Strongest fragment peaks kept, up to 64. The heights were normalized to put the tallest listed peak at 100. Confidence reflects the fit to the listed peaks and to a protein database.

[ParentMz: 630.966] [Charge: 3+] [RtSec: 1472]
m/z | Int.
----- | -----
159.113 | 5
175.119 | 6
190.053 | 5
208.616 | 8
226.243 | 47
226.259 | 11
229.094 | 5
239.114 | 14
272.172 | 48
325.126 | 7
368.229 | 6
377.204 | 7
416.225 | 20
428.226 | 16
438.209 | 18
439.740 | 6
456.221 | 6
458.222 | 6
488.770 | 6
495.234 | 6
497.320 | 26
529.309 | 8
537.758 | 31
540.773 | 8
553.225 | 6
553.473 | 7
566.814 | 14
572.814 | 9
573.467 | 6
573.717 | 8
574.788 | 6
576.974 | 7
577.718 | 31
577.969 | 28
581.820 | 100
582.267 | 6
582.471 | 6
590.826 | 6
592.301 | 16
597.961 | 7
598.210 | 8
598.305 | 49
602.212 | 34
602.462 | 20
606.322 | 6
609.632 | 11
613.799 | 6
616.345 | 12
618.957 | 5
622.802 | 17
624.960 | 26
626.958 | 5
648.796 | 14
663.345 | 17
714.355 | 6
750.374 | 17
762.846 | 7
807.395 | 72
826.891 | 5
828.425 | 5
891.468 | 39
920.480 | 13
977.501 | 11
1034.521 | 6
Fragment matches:
- b2, 239.114
- b8²⁺, 439.740
- y8-H3PO4²⁺, 458.222
- y4, 497.320
- b10²⁺, 540.773
- precursor-H3PO4³⁺, 598.305
- precursor-CH4SO³⁺, 609.632
- precursor-H2O³⁺, 624.960
- b12-H3PO4²⁺, 648.796
- y13²⁺, 762.846
- y14²⁺, 826.891
- y15-H3PO4²⁺, 828.425
Rank 1: HTKPVSLDSDM[Oxidation]S[Phospho]PPRK (prob. 80%) or HTKPVSLDS[Phospho]DM[Oxidation]SPPRK (prob. 10%)
The site of the modification is ambiguous.

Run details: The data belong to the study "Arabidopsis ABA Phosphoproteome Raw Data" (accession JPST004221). The origin of the sample is Arabidopsis thaliana. Sample conditions: strain: Col-0; genotype: wild type; material: shoot; treatment: abscisic acid (ABA); dose: 50 µM; time: 90 min; extract: phosphopeptide enrichment (HAMMOC). Protease used: trypsin. Spectra were recorded on Q Exactive using HCD fragmentation.